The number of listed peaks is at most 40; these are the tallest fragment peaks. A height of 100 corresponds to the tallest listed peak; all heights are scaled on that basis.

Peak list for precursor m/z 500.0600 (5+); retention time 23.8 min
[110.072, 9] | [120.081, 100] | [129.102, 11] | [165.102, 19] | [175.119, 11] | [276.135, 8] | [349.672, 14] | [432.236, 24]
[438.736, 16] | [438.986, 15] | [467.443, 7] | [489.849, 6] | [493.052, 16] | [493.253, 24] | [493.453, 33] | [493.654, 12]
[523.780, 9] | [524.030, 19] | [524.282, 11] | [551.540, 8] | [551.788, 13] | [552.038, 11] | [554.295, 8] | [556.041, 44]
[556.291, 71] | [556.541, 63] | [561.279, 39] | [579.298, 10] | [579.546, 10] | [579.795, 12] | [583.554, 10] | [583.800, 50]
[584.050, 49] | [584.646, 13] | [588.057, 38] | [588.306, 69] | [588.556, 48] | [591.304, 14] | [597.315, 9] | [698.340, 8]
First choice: FQEKPDRRHELYKAHEWAR [high]
Calculated mass: 2495.2571 Da
Precursor error: +2.6 ppm
Bond coverage: 6 of 18
Observed mass: 2495.264 Da
Assignments: immonium F 120.081, y4 561.279, y3 432.236, y5(2+) 349.672, y13(3+) 584.646, y1 175.119, immonium H 110.072, y5 698.340, b2 276.135

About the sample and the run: Sampled organism(s): Homo sapiens. The protease here was trypsin. Spectra were acquired by HCD fragmentation.